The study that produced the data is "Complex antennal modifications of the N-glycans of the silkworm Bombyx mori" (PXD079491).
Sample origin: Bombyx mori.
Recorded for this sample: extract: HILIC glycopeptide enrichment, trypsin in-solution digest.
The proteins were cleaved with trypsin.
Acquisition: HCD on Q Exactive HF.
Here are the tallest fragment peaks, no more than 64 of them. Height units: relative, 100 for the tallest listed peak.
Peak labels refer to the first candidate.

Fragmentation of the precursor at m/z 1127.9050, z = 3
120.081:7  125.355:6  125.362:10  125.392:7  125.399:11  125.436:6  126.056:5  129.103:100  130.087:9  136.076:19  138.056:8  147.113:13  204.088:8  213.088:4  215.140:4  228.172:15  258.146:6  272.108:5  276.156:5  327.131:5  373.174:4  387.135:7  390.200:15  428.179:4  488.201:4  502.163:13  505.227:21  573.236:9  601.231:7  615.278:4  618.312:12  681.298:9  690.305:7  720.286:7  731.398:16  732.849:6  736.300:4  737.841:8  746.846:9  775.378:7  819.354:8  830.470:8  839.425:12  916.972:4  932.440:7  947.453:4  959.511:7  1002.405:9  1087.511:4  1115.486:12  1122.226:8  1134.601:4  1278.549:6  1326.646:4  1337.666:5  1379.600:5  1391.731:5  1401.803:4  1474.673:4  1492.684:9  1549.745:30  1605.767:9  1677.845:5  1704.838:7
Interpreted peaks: y1 +K (147.113), y2 +E (276.156), y3 +N (390.200), y4 +D (505.227), y5 +I (618.312), y6 +L (731.398), y7 +V (830.470), y8 +E (959.511), y11 +NTY (1337.666), y13 +PD (1549.745), y13++ (775.378), y14 +K (1677.845), y14++ (839.425), b2 +C[Pyro-carbamidomethyl]K (272.108), b3 +D (387.135), b4 +D (502.163), b5 +V (601.231), b8 +YTH (1002.405), b9 +L (1115.486), b10 +Y (1278.549), b11 +T (1379.600), b11++ (690.305), b12 +L (1492.684), b12++ (746.846), b13 +I (1605.767), b14 +V (1704.838), b15++ +K (916.972), y1-H2O (129.103), y1-NH3 (130.087), y2-H2O (258.146), y3-NH3 (373.174), y4-NH3 (488.201), b11-H2O++ (681.298), b12-H2O (1474.673), b12-H2O++ (737.841), a5 (573.236), parent-NH3+++ (1122.226), internal PD (213.088), internal TL (215.140), internal VK (228.172), internal PDN (327.131), internal PDNT (428.179), internal PDNTYE (720.286), Y immonium (136.076)
Peptide: C[Pyro-carbamidomethyl]KDDVYTHLYTLIVKPDNTYEVLIDNEK
ID confidence: likely, 75%
Other contenders: n/a
Precursor neutral mass: 3380.693 Da